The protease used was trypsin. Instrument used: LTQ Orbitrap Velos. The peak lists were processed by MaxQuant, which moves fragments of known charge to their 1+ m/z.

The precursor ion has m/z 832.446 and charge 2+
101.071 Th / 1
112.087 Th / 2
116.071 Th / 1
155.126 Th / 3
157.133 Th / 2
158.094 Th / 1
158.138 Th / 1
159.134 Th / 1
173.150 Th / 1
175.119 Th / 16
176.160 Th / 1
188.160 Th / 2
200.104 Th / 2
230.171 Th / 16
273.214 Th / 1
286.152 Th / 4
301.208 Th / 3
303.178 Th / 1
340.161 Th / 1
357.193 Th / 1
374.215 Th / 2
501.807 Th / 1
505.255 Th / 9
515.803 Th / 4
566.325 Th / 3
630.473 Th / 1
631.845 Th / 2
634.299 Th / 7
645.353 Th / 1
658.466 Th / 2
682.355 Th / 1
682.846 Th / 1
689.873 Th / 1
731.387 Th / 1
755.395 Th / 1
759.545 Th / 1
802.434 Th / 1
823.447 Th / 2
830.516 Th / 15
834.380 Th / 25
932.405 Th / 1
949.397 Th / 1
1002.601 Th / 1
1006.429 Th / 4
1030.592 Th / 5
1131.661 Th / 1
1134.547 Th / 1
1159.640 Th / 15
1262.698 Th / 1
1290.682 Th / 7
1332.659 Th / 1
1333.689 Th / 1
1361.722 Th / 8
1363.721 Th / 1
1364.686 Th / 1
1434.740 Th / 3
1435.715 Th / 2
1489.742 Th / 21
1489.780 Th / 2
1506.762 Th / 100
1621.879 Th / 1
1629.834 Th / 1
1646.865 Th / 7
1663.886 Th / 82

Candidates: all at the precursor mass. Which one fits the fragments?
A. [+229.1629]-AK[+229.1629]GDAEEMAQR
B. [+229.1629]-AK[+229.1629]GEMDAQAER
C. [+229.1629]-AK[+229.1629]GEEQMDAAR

A, sequence [+229.1629]-AK[+229.1629]GDAEEMAQR.

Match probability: 99%
Fragment matches: 1663.886 is precursor, 834.380 is y(7), 175.119 is y(1), 230.171 is whole tag, 1159.640 is b(7), 830.516 is b(4), 505.255 is y(4), 1361.722 is b(9), 634.299 is y(5), 1290.682 is b(8), 1030.592 is b(6), 1006.429 is y(9), 515.803 is b(6) 2+, 286.152 is y(2)-NH3, 301.208 is b(1), 658.466 is b(2), 823.447 is precursor-H2O 2+, 112.087 is imm(R-NH3), 374.215 is y(3), 1489.780 is b(10), 273.214 is a(1), 630.473 is a(2), 1002.601 is a(6), 158.094 is y(1)-NH3, 101.071 is imm(Q), 357.193 is y(3)-NH3, 303.178 is y(2)